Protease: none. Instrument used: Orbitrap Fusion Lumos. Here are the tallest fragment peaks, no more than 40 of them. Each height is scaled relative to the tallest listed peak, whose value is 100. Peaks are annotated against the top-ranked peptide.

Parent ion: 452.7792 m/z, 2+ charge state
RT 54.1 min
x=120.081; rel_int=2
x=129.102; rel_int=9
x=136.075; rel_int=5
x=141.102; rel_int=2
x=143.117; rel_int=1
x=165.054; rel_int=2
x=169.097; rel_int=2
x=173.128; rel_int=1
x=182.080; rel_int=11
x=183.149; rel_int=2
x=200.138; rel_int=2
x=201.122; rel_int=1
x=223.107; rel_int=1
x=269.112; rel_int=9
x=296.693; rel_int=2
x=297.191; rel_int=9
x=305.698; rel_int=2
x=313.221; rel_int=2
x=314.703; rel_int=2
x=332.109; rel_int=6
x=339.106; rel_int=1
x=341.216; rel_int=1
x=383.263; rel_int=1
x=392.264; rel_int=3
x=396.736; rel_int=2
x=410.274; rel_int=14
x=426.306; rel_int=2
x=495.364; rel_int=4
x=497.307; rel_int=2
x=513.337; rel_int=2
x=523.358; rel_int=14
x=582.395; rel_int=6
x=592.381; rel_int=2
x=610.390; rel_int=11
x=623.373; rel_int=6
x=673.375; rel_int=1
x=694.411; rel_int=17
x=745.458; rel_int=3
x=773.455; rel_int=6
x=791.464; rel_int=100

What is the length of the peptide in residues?
8 residues long.

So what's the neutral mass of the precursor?
903.544 Da, where the mass equals 2 times (m/z − 1.00728).

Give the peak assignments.
* 182.080 = y1 +Y
* 269.112 = y2 +S
* 623.373 = y5 +KIL
* 694.411 = y6 +A
* 791.464 = y7 +P
* 410.274 = b4
* 523.358 = b5 +I
* 773.455 = y7-H2O
* 392.264 = b4-H2O
* 183.149 = a2
* 495.364 = a5
* 141.102 = int(PA-CO)
* 169.097 = int(PA)
* 173.128 = int(LS-CO)
* 200.138 = int(AK)
* 201.122 = int(LS)
* 297.191 = int(PAK)
* 313.221 = int(AKI)
* 426.306 = int(AKIL)
* 610.390 = int(PAKILS)
* 136.075 = Y immonium

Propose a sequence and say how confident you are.
* IPAKILSY - high, 99%